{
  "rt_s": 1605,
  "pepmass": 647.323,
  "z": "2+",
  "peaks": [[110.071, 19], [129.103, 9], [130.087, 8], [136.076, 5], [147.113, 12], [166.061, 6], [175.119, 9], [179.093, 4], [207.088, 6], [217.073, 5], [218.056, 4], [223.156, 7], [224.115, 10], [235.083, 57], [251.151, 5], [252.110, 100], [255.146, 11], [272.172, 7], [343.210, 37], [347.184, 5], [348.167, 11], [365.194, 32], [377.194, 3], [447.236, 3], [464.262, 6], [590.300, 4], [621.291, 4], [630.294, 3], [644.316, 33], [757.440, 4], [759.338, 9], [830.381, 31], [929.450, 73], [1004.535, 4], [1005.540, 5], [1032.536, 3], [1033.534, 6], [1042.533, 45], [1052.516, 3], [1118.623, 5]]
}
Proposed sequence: NHIVADWDAPR [high, 99%]
Modified residues: none
Calculated monoisotopic mass: 1292.6262 Da
Bonds covered: 9 of 10
Order taken from the database: W7-D8
Fragment ions: [(110.071, "imm(H)"), (175.119, "y1"), (223.156, "int HI-CO"), (224.115, "a2"), (235.083, "b2-NH3"), (251.151, "int HI"), (252.110, "b2"), (255.146, "y2-NH3"), (272.172, "y2"), (343.210, "y3"), (347.184, "b3-H2O"), (348.167, "b3-NH3"), (365.194, "b3"), (447.236, "b4-NH3"), (464.262, "b4"), (590.300, "y10²⁺"), (644.316, "y5"), (759.338, "y6"), (830.381, "y7"), (929.450, "y8"), (1042.533, "y9")]

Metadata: enzyme=trypsin. Peptides were fragmented with HCD.